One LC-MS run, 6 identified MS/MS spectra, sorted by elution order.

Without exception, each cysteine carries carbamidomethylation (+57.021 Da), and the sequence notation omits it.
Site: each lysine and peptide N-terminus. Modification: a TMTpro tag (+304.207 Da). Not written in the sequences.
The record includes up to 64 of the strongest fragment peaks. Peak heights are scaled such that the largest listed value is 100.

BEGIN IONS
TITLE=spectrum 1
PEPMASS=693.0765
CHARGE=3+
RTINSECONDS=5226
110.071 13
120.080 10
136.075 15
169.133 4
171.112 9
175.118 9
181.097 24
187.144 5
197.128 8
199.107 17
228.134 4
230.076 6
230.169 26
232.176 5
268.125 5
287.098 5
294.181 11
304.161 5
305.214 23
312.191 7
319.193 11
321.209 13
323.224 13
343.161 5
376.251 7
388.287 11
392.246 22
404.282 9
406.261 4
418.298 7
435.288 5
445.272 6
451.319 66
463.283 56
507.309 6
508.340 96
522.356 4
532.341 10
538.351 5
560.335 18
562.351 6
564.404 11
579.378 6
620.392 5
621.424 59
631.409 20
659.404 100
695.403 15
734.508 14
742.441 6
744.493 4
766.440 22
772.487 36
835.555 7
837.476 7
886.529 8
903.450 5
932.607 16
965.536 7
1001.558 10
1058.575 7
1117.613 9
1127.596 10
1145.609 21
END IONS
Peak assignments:
659.404 b4
508.340 y2
451.319 y1
621.424 y3
463.283 b2
772.487 b5
181.097 internal-PT-H2O
305.214 tag ion
392.246 b1
1145.609 b9
631.409 a4
560.335 b3
199.107 internal-PT
932.607 y6
734.508 y4
294.181 internal-PTI-H2O
532.341 a3
1127.596 b9-H2O
1001.558 b7
171.112 internal-LG
1117.613 a9
886.529 b6
197.128 internal-PV
312.191 internal-PTI
835.555 y5
1058.575 b8
230.076 internal-NN[Deamidated]
445.272 b2-H2O
435.288 a2
343.161 internal-INN[Deamidated]
287.098 internal-NN[Deamidated]G
228.134 internal-IN
744.493 a5
169.133 internal-PV-CO
Assignment: SAPVINN[Deamidated]GSPTILGK (firm, 98%)
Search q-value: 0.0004

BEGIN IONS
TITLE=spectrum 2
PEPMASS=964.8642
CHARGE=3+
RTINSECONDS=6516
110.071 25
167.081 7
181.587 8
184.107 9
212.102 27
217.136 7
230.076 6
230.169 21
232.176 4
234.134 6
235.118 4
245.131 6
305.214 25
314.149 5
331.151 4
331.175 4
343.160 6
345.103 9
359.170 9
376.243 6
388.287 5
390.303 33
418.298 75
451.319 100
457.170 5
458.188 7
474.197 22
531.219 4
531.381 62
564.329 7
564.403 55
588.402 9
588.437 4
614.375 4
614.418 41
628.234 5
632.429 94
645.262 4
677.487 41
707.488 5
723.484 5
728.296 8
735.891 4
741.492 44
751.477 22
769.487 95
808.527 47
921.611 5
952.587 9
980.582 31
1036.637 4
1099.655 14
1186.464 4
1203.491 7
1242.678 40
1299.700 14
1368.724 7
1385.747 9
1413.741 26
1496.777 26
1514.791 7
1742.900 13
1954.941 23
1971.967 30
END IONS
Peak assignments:
451.319 y1
769.487 b4
632.429 b3
418.298 b1
531.381 b2
564.403 y2
808.527 y4
741.492 a4
614.418 b3-H2O
677.487 y3
1242.678 b8
390.303 a1
980.582 b6
1971.967 b15
212.102 internal-PN
1413.741 b10
1496.777 b11-H2O
305.214 tag ion
110.071 imm(H)
1954.941 b15-NH3
751.477 b4-H2O
474.197 internal-PNFN[Deamidated]
1299.700 b9
1742.900 b13
952.587 a6
184.107 internal-PN-CO
359.170 internal-PNF
1385.747 a10
345.103 internal-DND
1514.791 b11
458.188 internal-LDND
564.329 b7²⁺
217.136 internal-IM-CO
376.243 b4-H2O²⁺
343.160 internal-LDN
245.131 internal-IM
230.076 internal-DN
921.611 y5
235.118 internal-HP
1036.637 y6
531.219 internal-PNFN[Deamidated]G
645.262 internal-PNFN[Deamidated]GN
Assignment: IITHPNFN[Deamidated]GNTLDNDIMLIK (firm, 99%)
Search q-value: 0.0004

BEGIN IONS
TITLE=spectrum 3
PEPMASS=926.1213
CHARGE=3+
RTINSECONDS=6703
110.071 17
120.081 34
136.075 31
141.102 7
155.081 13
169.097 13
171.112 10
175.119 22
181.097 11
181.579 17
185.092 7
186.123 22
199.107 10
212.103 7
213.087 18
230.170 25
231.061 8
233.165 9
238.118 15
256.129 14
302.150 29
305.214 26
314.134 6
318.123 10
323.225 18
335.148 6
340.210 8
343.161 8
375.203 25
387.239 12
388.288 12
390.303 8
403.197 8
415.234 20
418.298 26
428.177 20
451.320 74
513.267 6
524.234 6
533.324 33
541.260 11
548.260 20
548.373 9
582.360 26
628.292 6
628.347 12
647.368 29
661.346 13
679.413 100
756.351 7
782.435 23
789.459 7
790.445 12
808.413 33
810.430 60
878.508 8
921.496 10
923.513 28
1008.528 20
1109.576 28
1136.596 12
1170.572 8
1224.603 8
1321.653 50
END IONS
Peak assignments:
810.430 b5
1321.653 y11
120.081 imm(F)
808.413 y6
533.324 b2
136.075 imm(Y)
647.368 b4
1109.576 y9
923.513 b6
305.214 tag ion
418.298 b1
375.203 internal-FIN
782.435 a5
175.119 y1
548.260 y4
1008.528 y8
661.346 y5
921.496 y7
318.123 y2-NH3
1224.603 y10
390.303 a1
314.134 internal-PDT
335.148 y2
Assignment: LN[Deamidated]GGYLVDDSDPDTSLFINVCR with an M+1 precursor (good, 90%)

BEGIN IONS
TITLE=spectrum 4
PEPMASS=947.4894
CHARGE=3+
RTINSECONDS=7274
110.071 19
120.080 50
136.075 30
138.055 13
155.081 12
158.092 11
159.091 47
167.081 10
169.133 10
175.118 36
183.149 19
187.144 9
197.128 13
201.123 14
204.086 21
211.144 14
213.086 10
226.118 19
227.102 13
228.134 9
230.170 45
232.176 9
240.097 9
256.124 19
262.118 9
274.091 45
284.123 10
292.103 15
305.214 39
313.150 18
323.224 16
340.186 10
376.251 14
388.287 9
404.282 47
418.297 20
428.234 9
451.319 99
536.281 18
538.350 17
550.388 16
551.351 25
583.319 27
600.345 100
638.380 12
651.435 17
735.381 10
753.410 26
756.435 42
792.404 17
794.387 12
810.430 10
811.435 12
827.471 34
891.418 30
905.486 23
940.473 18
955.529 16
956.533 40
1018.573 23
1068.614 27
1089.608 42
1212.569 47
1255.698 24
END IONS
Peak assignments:
600.345 y6
120.080 imm(F)
159.091 imm(W)
404.282 b1
1212.569 b9
756.435 y8
305.214 tag ion
175.118 y1
827.471 y9
1068.614 y11
583.319 y6-NH3
753.410 b4
551.351 b2
226.118 internal-PGA
313.150 internal-PGAS
955.529 y10
638.380 b3
158.092 y1-NH3
810.430 b5
228.134 internal-AGV
Assignment: VFSN[Deamidated]GEGTDINFWIQAGVPGASLR (firm, 99%)
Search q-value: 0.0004

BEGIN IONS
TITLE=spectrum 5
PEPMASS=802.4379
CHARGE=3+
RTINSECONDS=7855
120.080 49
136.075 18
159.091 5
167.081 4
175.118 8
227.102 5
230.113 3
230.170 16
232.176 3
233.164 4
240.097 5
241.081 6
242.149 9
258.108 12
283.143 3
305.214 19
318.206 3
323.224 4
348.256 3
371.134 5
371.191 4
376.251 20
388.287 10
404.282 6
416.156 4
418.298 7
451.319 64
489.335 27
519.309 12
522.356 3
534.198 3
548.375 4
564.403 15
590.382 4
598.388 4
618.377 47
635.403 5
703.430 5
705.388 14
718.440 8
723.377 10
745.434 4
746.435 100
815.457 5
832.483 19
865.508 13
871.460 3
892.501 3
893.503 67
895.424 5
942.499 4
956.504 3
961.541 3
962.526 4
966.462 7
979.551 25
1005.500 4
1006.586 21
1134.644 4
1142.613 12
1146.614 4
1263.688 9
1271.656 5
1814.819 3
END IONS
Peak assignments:
746.435 b4
893.503 b5
451.319 y1
120.080 imm(F)
618.377 b3
489.335 b2
979.551 y6
1006.586 b6
376.251 b1
832.483 y5
305.214 tag ion
136.075 imm(Y)
564.403 y2
865.508 a5
258.108 internal-EQ
1142.613 y7
1263.688 b8
242.149 internal-LQ
718.440 y4-NH3
1271.656 y8
815.457 y5-NH3
240.097 internal-EQ-H2O
371.191 internal-LEQ
1134.644 b7
590.382 a3
962.526 y6-NH3
416.156 internal-FD[Dehydrated]GN
961.541 y6-H2O
348.256 a1
230.113 internal-EQ-CO
Assignment: ALEQFLQEYFD[Dehydrated]GNLK (good, 90%)
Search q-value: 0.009

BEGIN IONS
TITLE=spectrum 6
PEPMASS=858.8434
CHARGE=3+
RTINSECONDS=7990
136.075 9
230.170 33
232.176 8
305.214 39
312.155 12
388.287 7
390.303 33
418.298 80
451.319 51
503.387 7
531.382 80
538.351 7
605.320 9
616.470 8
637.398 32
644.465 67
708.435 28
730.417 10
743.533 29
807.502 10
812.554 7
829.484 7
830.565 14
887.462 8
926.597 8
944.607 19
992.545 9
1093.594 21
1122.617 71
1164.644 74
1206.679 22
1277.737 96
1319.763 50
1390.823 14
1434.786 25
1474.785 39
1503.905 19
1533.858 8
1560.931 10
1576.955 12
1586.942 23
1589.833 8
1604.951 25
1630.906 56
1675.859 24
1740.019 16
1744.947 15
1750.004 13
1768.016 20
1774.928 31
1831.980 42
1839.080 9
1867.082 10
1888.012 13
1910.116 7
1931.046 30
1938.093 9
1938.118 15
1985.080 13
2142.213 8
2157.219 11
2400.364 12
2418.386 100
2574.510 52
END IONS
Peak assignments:
1277.737 b9
531.382 b2
418.298 b1
644.465 b3
1630.906 y11
2574.510 precursor
451.319 y1
1831.980 y13
305.214 tag ion
390.303 a1
637.398 y2
1931.046 y14
743.533 b4
708.435 y3
1604.951 b12
1434.786 y9
1586.942 b12-H2O
1768.016 b13
944.607 b6
1503.905 b11
1740.019 a13
1938.118 b15
1744.947 y12
1390.823 b10
830.565 b5
1750.004 b13-H2O
1576.955 a12
2157.219 y16
1867.082 b14
807.502 y4
1839.080 a14
136.075 imm(Y)
616.470 a3
926.597 b6-H2O
1533.858 y10
812.554 b5-H2O
1910.116 a15
503.387 a2
Assignment: LLIVSNPVDILTYVAWK with a sodium ion in place of a proton (+21.982 Da); the site is not settled (good, 90%)

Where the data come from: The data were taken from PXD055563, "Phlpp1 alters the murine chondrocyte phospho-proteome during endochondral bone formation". In terms of species, the sample is from Mus musculus. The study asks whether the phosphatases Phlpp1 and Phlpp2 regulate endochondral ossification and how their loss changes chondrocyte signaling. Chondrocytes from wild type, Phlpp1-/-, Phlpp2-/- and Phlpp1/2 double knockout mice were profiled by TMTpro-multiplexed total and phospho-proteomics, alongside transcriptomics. The peptides result from digestion with trypsin. The instrument used was Orbitrap Fusion Lumos.